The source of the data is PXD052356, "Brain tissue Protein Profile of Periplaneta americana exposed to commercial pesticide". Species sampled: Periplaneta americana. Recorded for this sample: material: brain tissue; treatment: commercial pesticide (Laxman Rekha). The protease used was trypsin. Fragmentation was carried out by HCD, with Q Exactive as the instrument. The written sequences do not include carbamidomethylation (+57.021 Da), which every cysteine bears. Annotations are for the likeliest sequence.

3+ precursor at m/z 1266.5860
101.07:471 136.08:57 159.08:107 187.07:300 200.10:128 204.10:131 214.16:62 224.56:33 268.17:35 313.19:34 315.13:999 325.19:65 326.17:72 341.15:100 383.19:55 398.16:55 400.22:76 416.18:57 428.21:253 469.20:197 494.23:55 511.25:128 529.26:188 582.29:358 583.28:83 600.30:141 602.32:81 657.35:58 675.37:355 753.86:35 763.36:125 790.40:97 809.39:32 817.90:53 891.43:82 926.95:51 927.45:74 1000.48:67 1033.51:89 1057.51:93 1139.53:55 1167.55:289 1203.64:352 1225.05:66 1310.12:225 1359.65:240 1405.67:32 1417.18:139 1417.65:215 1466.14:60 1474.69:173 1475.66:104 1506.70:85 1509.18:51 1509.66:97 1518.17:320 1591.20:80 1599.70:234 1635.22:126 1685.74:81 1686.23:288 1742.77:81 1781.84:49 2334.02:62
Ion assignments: 101.07 imm. Q, 136.08 imm. Y, 159.08 a(2)+, 187.07 b(2)+, 200.10 AQ internal, 313.19 AQI internal, 315.13 b(3)+, 400.22 a(4)+, 416.18 EQGT internal, 428.21 b(4)+, 511.25 b(5)-H2O+, 529.26 b(5)+, 582.29 b(6)-H2O+, 583.28 b(6)-NH3+, 600.30 b(6)+, 602.32 y(11)++, 657.35 y(6)-H2O+, 675.37 y(6)+, 753.86 y(14)++, 763.36 b(7)+, 790.40 y(7)+, 809.39 y(15)-NH3++, 817.90 y(15)++, 891.43 y(16)++, 926.95 y(17)++, 927.45 y(17)++ M+1, 1000.48 y(18)++, 1033.51 y(9)+, 1057.51 y(19)++, 1167.55 y(21)++, 1203.64 y(11)+, 1225.05 y(22)++, 1310.12 y(24)++, 1359.65 y(25)++, 1405.67 y(13)+, 1417.18 y(26)++, 1466.14 y(27)-NH3++, 1474.69 y(27)++, 1509.18 y(28)-H2O++, 1509.66 y(28)-NH3++, 1518.17 y(28)++, 1591.20 y(29)-NH3++, 1599.70 y(29)++, 1635.22 y(30)++, 1685.74 y(31)++, 1686.23 y(31)++ M+1, 1781.84 y(16)+
Best hit: DAQITAYSN[+0.9840]DVGLDGYNFAFQTSDGISRN[+0.9840]EQGTLK, probability 90%
Formula: C163H245N43O62; From protein: Uncharacterized protein (ANN_00955, A0ABQ8TUP0); Location: 32-66; Precursor neutral mass: 3796.736 Da; Stretches of unproven order: D1-A2, G12-L13, G15-Y16, S23-D24, G25-I26, S27-R28, E30-K35